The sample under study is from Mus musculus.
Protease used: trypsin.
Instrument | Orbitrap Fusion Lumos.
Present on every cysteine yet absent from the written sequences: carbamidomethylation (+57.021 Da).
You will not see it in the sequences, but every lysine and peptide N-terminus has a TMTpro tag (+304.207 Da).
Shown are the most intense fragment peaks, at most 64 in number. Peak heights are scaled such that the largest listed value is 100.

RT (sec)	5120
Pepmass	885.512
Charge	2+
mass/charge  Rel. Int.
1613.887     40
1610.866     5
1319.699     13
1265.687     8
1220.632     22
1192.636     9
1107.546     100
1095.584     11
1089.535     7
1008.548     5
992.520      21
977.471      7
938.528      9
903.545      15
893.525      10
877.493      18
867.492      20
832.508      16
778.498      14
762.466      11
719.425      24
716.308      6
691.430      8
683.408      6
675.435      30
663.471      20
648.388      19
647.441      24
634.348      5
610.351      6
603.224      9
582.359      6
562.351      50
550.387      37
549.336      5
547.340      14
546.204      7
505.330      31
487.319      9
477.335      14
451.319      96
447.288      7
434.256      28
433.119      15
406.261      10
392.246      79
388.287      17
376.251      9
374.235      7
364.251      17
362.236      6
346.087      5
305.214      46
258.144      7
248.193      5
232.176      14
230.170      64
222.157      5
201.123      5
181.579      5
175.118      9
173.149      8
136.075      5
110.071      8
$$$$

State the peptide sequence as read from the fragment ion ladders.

The precursor has m/z 885.512 and charge 2+, which gives a neutral mass of 1769.009 Da.

y series | from C-terminus | start H2O + H+ (19.018):
y1 451.319: +432.301 = K(+304.21)
y2 550.387: +99.068 = V
y3 663.471: +113.084 = L/I
y4 778.498: +115.027 = D
y5 893.525: +115.027 = D
y6 1008.548: +115.023 = D
y7 1095.584: +87.036 = S
y9 1265.687: +170.103 = a gap, perhaps A + V, or G + L/I
MH+ - last y ion: 504.33 = a gap, perhaps L/I + S, or T + V, after taking off the terminal +304.21

In the b series, reading runs from the N-terminus and begins at a proton (1.007):
b1 392.246: +391.239 = S with the terminal +304.21
b2 505.330: +113.084 = L/I
b3 562.351: +57.021 = G
b4 675.435: +113.084 = L/I
b5 762.466: +87.031 = S
b6 877.493: +115.027 = D
b7 992.520: +115.027 = D
b8 1107.546: +115.026 = D
b9 1220.632: +113.086 = L/I
b10 1319.699: +99.067 = V
Gap between the last b ion and the whole peptide (MH+, less water): 432.31 = K(+304.21)

SLGLSDDDIVK matches; calculated mass 1769.007 Da. Note that the steps do not separate L from I.

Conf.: 0.99
Ion assignments:
y1	451.319
y2	550.387
y3	663.471
y4	778.498
y5	893.525
y6	1008.548
y7	1095.584
y9	1265.687
b1	392.246
b2	505.330
b3	562.351
b4	675.435
b5	762.466
b6	877.493
b7	992.520
b8	1107.546
b9	1220.632
b10	1319.699
b2-H2O	487.319
b8-H2O	1089.535
a1	364.251
a2	477.335
a4	647.441
a9	1192.636
int LS	201.123
int GLS	258.144
int DDD	346.087
int SDDD	433.119
tag ion	305.214